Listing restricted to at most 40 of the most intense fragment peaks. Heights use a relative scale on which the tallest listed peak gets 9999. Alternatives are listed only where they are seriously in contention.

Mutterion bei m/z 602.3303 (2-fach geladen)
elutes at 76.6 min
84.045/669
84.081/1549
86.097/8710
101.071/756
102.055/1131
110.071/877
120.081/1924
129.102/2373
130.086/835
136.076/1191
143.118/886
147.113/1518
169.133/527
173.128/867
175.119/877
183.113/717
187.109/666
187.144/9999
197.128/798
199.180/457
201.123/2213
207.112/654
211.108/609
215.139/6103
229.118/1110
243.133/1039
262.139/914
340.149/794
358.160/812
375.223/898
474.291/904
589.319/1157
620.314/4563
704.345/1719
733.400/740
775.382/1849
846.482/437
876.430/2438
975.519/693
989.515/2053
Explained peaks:
y1	147.113
y2	262.139
y3	375.223
y4	474.291
y5	589.319
y6	704.345
y7	775.382
y8	876.430
y9	989.515
b2	215.139
y1-H2O	129.102
y1-NH3	130.086
b2-H2O	197.128
a2	187.144
int(LN[+0.9840]-CO)	201.123
int(LN[+0.9840])	229.118
imm. K-NH3	84.081
imm. L/I	86.097
Match: TLLTADDVLN[+0.9840]K
Assignment confidence: high
Modified residues: deamidation on N10
Elemental formula: C52H90N12O20
Error: +5.5 ppm
Bonds covered: 9 of 10
Observed mass: 1202.646 Da
Order taken from the database: T1-L2

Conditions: Proteolysis was carried out with trypsin. Instrument: Q Exactive Plus (fragmentation by HCD).